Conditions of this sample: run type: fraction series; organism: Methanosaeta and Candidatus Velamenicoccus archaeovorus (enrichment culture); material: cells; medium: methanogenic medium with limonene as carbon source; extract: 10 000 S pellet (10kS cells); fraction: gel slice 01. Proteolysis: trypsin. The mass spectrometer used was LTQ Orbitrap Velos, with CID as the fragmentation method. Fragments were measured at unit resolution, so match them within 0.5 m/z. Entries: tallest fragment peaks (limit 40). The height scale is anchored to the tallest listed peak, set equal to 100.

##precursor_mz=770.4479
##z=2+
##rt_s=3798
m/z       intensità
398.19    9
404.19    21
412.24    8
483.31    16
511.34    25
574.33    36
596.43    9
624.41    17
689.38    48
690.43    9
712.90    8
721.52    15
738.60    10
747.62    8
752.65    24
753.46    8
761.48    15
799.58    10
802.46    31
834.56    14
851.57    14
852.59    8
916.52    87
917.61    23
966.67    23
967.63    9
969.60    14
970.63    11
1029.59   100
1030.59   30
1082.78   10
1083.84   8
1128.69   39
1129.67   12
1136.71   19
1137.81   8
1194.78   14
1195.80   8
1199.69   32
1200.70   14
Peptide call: LGGIAVLNLDGIQTR, 99%
Mass error: +2.1 ppm; Explained intensity: 84%; Precursor neutral mass: 1538.881 Da
Annotation:
- y3, 404.19
- y5, 574.33
- y6, 689.38
- y7, 802.46
- y8, 916.52
- y9, 1029.59
- y10, 1128.69
- y11, 1199.69
- b5, 412.24
- b6, 511.34
- b7, 624.41
- b8, 738.60
- b9, 851.57
- b10, 966.67
- b12, 1136.71
- b8-NH3, 721.52
- b9-NH3, 834.56
- a6, 483.31
- a7, 596.43
- prec-H2O++, 761.48
- y6 isotope, 690.43
- b9 isotope, 852.59
- y8 isotope, 917.61
- b10 isotope, 967.63
- y9 isotope, 1030.59
- y10 isotope, 1129.67
- b12 isotope, 1137.81
- y11 isotope, 1200.70